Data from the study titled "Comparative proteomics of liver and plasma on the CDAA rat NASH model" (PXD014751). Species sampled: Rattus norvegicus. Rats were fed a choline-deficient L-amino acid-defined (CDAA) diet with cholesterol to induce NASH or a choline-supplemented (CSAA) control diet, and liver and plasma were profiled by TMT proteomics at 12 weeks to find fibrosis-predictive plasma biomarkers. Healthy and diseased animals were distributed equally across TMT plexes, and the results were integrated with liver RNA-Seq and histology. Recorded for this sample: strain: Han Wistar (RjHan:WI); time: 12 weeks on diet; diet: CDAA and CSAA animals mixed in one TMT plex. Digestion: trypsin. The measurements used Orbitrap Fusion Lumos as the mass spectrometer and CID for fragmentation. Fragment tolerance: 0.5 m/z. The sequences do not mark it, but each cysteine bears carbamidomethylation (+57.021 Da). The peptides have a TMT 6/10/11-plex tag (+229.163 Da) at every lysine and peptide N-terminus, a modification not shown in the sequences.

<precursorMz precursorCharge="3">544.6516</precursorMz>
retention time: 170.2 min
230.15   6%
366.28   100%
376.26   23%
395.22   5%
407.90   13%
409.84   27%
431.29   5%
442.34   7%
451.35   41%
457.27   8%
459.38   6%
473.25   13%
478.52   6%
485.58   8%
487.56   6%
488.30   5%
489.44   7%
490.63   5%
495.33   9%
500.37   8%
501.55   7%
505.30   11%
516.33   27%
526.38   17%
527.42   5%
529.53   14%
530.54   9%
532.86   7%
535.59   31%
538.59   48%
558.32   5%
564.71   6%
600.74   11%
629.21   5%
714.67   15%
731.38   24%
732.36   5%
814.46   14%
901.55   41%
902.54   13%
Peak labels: y4^2+ = 366.28; y1 = 376.26; b6^2+ = 407.90; y5^2+ = 409.84; b7-H2O^2+ = 442.34; b7^2+ = 451.35; y6-H2O^2+ or b2-NH3 = 457.27; y2-NH3 = 488.30; y2 = 505.30; precursor-H2O^3+ = 538.59; y4 = 731.38; y4 iso1 = 732.36; b6 = 814.46; b7 = 901.55; b7 iso1 = 902.54
Putative IDs: {"IMGLGLSPEEK": 0.90}
PTMs: only the fixed ones
Molecular formula: C67[13C]8H128N14[15N]2O21S
Theoretical neutral mass: 1630.9370 Da
Matched intensity: 61%
Bonds covered: 4 of 10
Protein: Apoptosis-inducing factor 1, mitochondrial (Aifm1, Q9JM53)
Protein's organism: Rattus norvegicus
Observed mass: 1630.933 Da